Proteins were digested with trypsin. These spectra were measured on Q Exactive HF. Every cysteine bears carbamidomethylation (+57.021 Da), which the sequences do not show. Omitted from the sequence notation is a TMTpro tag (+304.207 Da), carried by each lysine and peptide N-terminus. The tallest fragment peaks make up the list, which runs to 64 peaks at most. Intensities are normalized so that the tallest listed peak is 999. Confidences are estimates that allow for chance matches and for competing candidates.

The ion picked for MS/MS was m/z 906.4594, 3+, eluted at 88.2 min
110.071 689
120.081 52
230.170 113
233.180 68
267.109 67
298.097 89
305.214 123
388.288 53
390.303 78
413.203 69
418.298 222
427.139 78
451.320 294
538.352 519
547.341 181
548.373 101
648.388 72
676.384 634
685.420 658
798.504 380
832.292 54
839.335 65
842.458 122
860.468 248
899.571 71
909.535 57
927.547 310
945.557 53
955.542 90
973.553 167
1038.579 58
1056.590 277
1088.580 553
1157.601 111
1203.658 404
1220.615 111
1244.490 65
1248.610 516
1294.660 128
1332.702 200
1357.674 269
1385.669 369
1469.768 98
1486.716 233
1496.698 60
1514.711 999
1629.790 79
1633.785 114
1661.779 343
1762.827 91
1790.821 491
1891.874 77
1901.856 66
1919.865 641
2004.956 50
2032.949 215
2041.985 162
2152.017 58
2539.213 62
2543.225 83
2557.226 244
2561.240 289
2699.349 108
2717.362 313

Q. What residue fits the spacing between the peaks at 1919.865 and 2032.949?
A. Spacing 113.084 -> leucine or isoleucine (L/I), residue mass 113.084.

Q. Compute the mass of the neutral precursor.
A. 2716.356 Da = 3 × (m/z − 1.00728).

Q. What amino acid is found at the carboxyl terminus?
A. K = lysine.

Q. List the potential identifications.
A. IEEPSIDCHEFEELFSK [99%]

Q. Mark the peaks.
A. {"110.07": "imm. H", "120.08": "imm. F", "267.11": "int. HE", "298.10": "int. CH", "305.21": "tag ion", "390.30": "a1", "413.20": "int. PSID", "418.30": "b1", "427.14": "int. CHE", "451.32": "y1", "538.35": "y2", "547.34": "b2", "648.39": "a3", "676.38": "b3", "685.42": "y3", "798.50": "y4", "842.46": "b5-18", "860.47": "b5", "909.54": "y5-18", "927.55": "y5", "945.56": "a6", "955.54": "b6-18", "973.55": "b6", "1038.58": "y6-18", "1056.59": "y6", "1088.58": "b7", "1203.66": "y7", "1220.62": "a8", "1248.61": "b8", "1332.70": "y8", "1357.67": "a9", "1385.67": "b9", "1469.77": "y9", "1486.72": "a10", "1496.70": "b10-18", "1514.71": "b10", "1629.79": "y10", "1633.79": "a11", "1661.78": "b11", "1762.83": "a12", "1790.82": "b12", "1891.87": "a13", "1901.86": "b13-18", "1919.87": "b13", "2004.96": "a14", "2032.95": "b14", "2041.99": "y14", "2717.36": "prec"}